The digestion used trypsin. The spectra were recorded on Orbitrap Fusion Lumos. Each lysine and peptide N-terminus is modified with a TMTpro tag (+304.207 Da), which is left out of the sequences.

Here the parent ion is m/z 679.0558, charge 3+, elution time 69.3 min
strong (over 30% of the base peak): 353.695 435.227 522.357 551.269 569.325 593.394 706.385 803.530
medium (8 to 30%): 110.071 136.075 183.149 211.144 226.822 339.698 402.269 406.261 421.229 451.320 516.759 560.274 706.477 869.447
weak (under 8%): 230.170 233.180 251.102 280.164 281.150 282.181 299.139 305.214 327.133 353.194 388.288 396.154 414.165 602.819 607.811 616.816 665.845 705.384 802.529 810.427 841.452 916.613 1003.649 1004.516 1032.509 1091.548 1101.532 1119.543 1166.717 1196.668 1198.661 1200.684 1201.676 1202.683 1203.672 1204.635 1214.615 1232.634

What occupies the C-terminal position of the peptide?
Lysine [K].

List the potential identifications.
{"TYHYYSLPLAAK": 0.99}

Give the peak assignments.
451.320,y1
522.357,y2
593.394,y3
706.477,y4
803.530,y5
402.269,y5(2+)
916.613,y6
1003.649,y7
1166.717,y8
406.261,b1
569.325,b2
706.385,b3
353.695,b3(2+)
869.447,b4
435.227,b4(2+)
1032.509,b5
516.759,b5(2+)
1119.543,b6
560.274,b6(2+)
1232.634,b7
616.816,b7(2+)
1101.532,b6-H2O
551.269,b6-H2O(2+)
1214.615,b7-H2O
607.811,b7-H2O(2+)
841.452,a4
1004.516,a5
1091.548,a6
1204.635,a7
183.149,internal LP-CO
211.144,internal LP
251.102,internal YS
282.181,internal PLA
299.139,internal YY-CO
327.133,internal YY
396.154,internal YYS-H2O
414.165,internal YYS
110.071,immonium H
136.075,immonium Y
305.214,whole tag

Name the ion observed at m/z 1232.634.
It is b7 at m/z 1232.634: the first 7 residues (TYHYYSL), charge 1+.

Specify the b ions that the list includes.
b1, b2, b3, b4, b5, b6 and b7.